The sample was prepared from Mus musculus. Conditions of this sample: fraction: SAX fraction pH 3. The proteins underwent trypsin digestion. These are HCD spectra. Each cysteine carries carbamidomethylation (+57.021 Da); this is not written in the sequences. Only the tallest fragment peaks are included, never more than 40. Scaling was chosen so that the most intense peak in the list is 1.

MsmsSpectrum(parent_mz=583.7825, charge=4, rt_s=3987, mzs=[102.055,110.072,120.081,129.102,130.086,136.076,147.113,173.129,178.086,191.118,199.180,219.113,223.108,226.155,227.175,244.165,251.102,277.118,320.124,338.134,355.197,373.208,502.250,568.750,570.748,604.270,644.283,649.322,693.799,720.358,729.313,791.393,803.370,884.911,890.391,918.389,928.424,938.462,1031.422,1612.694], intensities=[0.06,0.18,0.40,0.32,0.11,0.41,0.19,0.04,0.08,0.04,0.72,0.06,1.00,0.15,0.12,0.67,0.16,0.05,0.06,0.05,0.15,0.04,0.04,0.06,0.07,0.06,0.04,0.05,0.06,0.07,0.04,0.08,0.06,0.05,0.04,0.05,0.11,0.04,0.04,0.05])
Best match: LISYSYMERGGHFAAFEEPK
Estimated confidence: 0.99
PTMs: none; Matched intensity: 90%; Backbone bonds with an ion: 12 of 19; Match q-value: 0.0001; Protein match: Epoxide hydrolase 1 (Ephx1, Q9D379); Location: 420-439; Observed mass: 2331.101 Da
Interpreted peaks:
* 147.113 = y1
* 244.165 = y2
* 373.208 = y3
* 502.250 = y4
* 649.322 = y5
* 720.358 = y6
* 791.393 = y7
* 938.462 = y8
* 803.370 = y14^2
* 884.911 = y15^2
* 928.424 = y16^2
* 227.175 = b2
* 129.102 = y1-18
* 130.086 = y1-17
* 226.155 = y2-18
* 355.197 = y3-18
* 199.180 = a2
* 191.118 = int(FA-28)
* 219.113 = int(FA)
* 223.108 = int(SY-28)
* 251.102 = int(SY)
* 277.118 = int(FE)
* 320.124 = int(SYS-18)
* 338.134 = int(SYS)
* 102.055 = immonium E
* 110.072 = immonium H
* 120.081 = immonium F
* 136.076 = immonium Y